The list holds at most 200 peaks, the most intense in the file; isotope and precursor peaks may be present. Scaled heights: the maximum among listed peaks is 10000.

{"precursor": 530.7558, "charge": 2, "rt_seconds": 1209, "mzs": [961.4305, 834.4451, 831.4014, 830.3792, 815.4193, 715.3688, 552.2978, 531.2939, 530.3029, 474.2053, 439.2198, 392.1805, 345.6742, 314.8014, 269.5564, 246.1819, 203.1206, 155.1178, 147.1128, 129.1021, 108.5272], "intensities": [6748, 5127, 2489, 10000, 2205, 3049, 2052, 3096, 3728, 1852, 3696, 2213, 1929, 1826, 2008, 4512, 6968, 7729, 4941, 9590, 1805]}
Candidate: VMDYLYEK (prob. 99%)
Modified residues: none; Calculated monoisotopic mass: 1059.4947 Da; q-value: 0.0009; From protein: V-type ATP synthase alpha chain (atpA, A0A4P9C5I3); Position in protein: 530-537; Taxon: Eubacterium maltosivorans; Neutral mass: 1059.497 Da; Order taken from the database: Y6-E7
Annotation: y1-H2O (129.10); y1 (147.11); a2 (203.12); int DYL (392.18); y3 (439.22); y4 (552.30); y5 (715.37); y6 (830.38); y7 (961.43)

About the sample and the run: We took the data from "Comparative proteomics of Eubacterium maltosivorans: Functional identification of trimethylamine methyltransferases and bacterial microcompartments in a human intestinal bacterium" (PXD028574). The sample was sourced from Eubacterium maltosivorans. Recorded for this sample: material: cells; medium: basal medium with 2.5 g/L peptone and 2.5 g/L yeast extract; treatment: carnitine; dose: 20 mM; time: late exponential phase. Enzyme: trypsin. The mass spectrometer used was Orbitrap Exploris 480, with HCD as the fragmentation method.